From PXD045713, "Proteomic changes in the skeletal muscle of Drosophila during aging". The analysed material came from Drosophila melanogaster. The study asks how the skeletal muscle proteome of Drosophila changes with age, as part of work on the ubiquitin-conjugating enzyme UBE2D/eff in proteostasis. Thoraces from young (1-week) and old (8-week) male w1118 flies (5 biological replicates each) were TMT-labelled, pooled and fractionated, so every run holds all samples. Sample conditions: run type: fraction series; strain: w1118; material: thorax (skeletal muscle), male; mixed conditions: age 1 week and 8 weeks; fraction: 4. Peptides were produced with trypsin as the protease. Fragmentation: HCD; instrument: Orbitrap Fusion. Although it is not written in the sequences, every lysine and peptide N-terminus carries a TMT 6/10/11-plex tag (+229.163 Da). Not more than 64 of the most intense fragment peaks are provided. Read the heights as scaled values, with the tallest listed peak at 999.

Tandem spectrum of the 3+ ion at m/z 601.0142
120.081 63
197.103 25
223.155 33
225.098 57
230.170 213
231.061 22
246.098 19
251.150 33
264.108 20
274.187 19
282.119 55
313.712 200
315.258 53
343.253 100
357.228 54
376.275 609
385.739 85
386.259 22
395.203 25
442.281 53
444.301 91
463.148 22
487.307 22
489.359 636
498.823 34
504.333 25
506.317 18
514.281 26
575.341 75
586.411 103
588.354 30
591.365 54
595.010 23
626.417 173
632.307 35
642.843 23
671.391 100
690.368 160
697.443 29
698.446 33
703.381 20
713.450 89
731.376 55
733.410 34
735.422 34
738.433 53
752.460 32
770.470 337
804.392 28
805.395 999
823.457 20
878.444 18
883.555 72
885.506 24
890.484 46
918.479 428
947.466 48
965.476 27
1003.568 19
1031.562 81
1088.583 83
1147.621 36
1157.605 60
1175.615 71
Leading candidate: ITMDDLLGSHLK
Confidence in the match: 99%
Modified residues: only the fixed ones | Chemical formula: C74[13C]8H139N17[15N]2O23S | Calculated mass: 1800.0221 Da | Mass error: -0.7 ppm | Share of listed intensity explained: 84% | Cleavages seen: 11 of 11 | Protein: GH08677p (nmd, Q9VL02) | Position in protein: 338-349 | Observed mass: 1800.021 Da | Order taken from the database: none
Marked peaks: b5 at 805.395, y2 at 489.359, y1 at 376.275, b6 at 918.479, y5 at 770.470, whole tag at 230.170, y3 2+ at 313.712, y3 at 626.417, b4 at 690.368, b1 at 343.253, b2 at 444.301, y4 at 713.450, y5 2+ at 385.739, b8 at 1088.583, b7 at 1031.562, b3 at 575.341, y6 at 883.555, b9 at 1175.615, b9-H2O at 1157.605, internal SH at 225.098, internal GSH at 282.119, y4 2+ at 357.228, y6 2+ at 442.281, a1 at 315.258, a6 at 890.484, a9 at 1147.621, y7 2+ at 498.823, internal HL at 251.150, internal HL-CO at 223.155, y5-H2O at 752.460, internal SH-CO at 197.103, internal LGSH at 395.203, p-H2O 3+ at 595.010, internal TMDD at 463.148, internal DD at 231.061, internal GSH-H2O at 264.108, a7 at 1003.568